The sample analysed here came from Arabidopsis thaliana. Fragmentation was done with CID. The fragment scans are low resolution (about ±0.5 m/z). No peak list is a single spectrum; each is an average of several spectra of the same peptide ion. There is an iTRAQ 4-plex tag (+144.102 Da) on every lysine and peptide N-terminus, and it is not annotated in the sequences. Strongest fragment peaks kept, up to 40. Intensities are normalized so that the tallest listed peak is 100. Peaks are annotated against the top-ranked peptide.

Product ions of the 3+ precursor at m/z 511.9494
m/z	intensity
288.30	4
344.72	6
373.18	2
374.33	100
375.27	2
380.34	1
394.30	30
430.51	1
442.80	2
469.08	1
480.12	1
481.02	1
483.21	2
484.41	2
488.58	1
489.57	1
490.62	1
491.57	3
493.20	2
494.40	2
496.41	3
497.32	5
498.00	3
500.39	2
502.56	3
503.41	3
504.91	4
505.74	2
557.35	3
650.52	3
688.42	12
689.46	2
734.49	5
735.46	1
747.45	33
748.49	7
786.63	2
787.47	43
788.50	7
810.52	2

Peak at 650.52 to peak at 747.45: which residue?
For a gap of 96.93, the match is proline (P), with residue mass 97.05.

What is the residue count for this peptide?
The peptide is 11 residues long.

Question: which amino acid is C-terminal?
Lysine, i.e. K.

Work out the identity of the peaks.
[(344.72, "b5(2+)"), (374.33, "y5(2+)"), (394.30, "b6(2+)"), (442.80, "b7(2+)"), (557.35, "b4"), (650.52, "y4"), (688.42, "b5"), (689.46, "b5+i"), (747.45, "y5"), (748.49, "y5+i"), (787.47, "b6"), (788.50, "b6+i")]

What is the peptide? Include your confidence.
  NIANMVPPFDK, probability 99%

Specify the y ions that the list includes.
y4 and y5.